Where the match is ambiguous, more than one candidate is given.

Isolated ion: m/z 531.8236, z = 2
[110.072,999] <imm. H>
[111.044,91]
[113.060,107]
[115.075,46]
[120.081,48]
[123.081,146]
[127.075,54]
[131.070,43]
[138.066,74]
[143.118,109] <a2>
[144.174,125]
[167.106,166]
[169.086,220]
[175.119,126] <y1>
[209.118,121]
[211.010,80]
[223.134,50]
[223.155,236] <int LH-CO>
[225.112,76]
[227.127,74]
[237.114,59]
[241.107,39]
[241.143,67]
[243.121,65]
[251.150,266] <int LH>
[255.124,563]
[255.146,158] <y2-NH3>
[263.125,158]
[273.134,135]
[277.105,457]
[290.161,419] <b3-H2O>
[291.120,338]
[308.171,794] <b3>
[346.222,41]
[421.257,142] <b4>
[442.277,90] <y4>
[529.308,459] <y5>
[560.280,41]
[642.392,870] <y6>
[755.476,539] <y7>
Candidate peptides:
* GLHLLSGLPR (confidence 0.99)
Modifications: none
Theoretical neutral mass: 1061.6346 Da
Bond coverage: 5 of 9
Neutral mass: 1061.633 Da
Stretches of unproven order: G1-H3, G7-P9

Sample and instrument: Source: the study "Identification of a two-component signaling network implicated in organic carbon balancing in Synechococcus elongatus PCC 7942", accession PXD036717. The biological source of the sample is Synechococcus elongatus PCC 7942 = FACHB-805. Sample conditions: strain: PCC 7942; material: cells; genotype: sucrose export strain (CscB-SPS); extract: streptavidin-enriched biotinylated proteins; comparison: ManS-APEX2 bait versus parent strain without fusion. Cleaved with trypsin. Recorded on Q Exactive. Fragment m/z values are singly charged equivalents where a charge could be assigned, and as recorded otherwise.